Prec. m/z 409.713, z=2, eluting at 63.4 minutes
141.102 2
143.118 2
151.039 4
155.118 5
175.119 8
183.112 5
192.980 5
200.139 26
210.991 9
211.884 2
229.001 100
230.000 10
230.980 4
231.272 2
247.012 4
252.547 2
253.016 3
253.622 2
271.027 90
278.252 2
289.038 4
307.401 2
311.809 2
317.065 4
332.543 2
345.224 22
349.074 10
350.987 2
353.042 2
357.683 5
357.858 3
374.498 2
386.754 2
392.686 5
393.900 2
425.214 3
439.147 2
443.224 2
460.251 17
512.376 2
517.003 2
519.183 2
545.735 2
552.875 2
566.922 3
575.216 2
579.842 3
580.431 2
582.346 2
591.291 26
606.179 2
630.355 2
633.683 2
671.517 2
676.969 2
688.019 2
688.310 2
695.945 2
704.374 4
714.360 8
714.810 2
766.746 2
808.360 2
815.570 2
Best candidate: NLMDGLR
ID confidence: secure, 99%
Also possible: nothing close
Mods: none | Monoisotopic mass: 817.4116 Da | Explained intensity: 22% | Bond coverage: 5 of 6 | From protein: Pherophorin domain-containing protein (CHLRE_02g095150v5, A0A2K3E1Y4) | Position in protein: 975-981 | Species: Chlamydomonas reinhardtii
Matched peaks: 200.139 [a2] | 591.291 [y5] | 345.224 [y3] | 460.251 [y4] | 175.119 [y1] | 704.374 [y6] | 443.224 [y4-NH3]

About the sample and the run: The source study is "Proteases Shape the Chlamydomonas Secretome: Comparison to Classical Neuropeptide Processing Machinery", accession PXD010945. Taxon: Chlamydomonas reinhardtii. Sample conditions: material: soluble secretome of mating gametes; extract: SDS-PAGE gel slice, tryptic digest. Proteolysis was carried out with trypsin. The spectra were recorded on Orbitrap Fusion.